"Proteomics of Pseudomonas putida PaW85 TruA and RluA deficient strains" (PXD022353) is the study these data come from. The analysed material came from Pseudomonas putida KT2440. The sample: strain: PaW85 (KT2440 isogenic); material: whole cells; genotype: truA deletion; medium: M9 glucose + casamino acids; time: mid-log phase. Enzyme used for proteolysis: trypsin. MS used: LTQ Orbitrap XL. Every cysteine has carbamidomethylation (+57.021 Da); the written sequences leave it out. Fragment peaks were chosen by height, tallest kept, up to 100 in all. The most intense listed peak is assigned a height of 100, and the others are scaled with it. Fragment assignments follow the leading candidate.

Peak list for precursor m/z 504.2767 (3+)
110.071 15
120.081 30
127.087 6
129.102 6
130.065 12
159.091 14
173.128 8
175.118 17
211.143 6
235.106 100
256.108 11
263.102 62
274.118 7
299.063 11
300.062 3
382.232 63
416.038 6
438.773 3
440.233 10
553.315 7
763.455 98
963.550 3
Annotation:
- 175.12: y1+
- 440.23: y3+
- 553.32: y4+
- 763.46: y6+
- 382.23: y6++
- 438.77: y7++
- 263.10: b2+
- 235.11: a2+
- 211.14: int IP
- 256.11: int WS-H2O
- 274.12: int WS
- 110.07: imm H
- 120.08: imm F
- 159.09: imm W
Proposed peptides:
#1 DFVWSIPLIHQR, uncertain, 50%
#2 DFVWSIPLLHQR, uncertain, 50%